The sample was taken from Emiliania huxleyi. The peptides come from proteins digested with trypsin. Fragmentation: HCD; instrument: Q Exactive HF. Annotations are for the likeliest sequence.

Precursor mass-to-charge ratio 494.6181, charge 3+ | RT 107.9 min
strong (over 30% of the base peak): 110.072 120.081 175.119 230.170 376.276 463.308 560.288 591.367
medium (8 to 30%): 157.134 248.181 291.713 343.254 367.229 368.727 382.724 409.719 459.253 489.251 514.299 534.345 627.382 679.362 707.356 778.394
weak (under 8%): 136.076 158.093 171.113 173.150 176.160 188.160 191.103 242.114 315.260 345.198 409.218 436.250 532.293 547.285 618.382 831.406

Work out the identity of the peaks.
- 376.276: y1 +K[TMT6plex]
- 463.308: y2 +S
- 534.345: y3 +A
- 591.367: y4 +G
- 345.198: b1 +[TMT6plex]-D
- 489.251: b3 +GS
- 560.288: b4 +A
- 707.356: b5 +F
- 778.394: b6 +A
- 532.293: a4
- 679.362: a5
- 171.113: int(LG)
- 120.081: imm F
- 230.170: whole tag

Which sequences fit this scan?
1. [TMT6plex]-DGSAFALGASK[TMT6plex] (secure, 99%)

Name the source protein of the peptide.
Polyketide synthase (PKS9, R1BNS0), residues 7226 to 7236 (other genes whose proteins hold it: 2).

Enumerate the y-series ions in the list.
y1, y2, y3 and y4.

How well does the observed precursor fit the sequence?
By calculation the m/z is 494.6170, which means an error of +2.2 ppm.